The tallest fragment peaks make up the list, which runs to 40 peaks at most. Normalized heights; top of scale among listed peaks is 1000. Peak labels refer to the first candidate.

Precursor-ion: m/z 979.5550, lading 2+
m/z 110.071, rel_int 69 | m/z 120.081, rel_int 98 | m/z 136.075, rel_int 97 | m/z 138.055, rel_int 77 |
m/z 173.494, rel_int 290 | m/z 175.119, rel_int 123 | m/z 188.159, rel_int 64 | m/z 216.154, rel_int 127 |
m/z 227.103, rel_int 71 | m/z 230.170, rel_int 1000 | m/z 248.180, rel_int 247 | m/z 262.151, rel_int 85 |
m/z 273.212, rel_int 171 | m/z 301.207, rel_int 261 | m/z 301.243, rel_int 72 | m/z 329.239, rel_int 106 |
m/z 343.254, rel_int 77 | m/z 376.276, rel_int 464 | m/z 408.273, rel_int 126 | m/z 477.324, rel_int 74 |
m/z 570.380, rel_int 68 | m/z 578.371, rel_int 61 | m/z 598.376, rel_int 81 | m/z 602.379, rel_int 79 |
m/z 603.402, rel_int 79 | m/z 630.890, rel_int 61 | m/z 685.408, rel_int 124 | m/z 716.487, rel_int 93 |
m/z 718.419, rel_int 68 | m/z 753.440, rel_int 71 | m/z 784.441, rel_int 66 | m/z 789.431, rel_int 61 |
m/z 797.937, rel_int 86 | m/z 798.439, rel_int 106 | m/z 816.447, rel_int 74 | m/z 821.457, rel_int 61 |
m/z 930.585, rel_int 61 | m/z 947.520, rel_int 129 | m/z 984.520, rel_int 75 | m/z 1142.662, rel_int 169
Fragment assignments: 230.170 -> tag ion, 273.212 -> a1, 301.207 -> b1, 376.276 -> y1, 570.380 -> a4, 598.376 -> b4, 603.402 -> y3, 685.408 -> b5, 716.487 -> y4, 798.439 -> b6-H2O, 816.447 -> b6, 930.585 -> y6, 1142.662 -> y8
Leading candidate: [+229.1629]-APSISMPDVDLNLK[+229.1629]
Est. probability: 0.99
Modified residues: a TMT 6/10/11-plex tag on the N-terminus and a TMT 6/10/11-plex tag on K14; Chemical formula: C81[13C]8H150N18[15N]2O26S; Mass error: -0.3 ppm; Bond coverage: 8 of 13; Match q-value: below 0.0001; Neutral mass: 1957.095 Da

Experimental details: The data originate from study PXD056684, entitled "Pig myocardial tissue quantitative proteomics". The sample analysed here came from Sus scrofa domesticus. Sample conditions: strain: Large White; material: myocardial tissue. Proteolysis: trypsin. Acquired on Orbitrap Fusion with HCD.